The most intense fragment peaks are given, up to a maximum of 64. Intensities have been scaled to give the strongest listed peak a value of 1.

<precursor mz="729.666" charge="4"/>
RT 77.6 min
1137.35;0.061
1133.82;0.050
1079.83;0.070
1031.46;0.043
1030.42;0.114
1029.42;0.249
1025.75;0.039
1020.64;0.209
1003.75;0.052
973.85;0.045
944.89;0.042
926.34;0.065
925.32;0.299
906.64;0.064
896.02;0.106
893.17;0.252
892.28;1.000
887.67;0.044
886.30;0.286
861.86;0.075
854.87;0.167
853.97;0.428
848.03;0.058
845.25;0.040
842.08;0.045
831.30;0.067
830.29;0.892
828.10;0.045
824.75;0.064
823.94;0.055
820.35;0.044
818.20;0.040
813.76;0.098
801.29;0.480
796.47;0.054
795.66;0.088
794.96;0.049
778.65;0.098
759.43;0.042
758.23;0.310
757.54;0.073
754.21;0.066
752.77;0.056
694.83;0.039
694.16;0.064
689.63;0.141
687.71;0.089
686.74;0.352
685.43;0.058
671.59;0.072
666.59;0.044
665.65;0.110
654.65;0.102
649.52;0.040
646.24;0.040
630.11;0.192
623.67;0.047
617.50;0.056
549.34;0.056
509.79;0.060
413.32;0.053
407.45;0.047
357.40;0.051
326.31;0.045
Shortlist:
  GALGATPQLMAVFGSLSLYALGLLLPWR | 0.40
Explained peaks:
830.29	y15²⁺
801.29	b17²⁺ or y14²⁺
758.23	b16²⁺ or y13²⁺
1020.64	y9-H2O

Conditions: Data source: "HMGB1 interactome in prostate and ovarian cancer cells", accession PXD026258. organism=Homo sapiens. Sample details: material: cancer cells. The digestion used trypsin. Precursors were fragmented using CID; instrument: LTQ Orbitrap Velos. Fragments were measured at unit resolution, so match them within 0.5 m/z.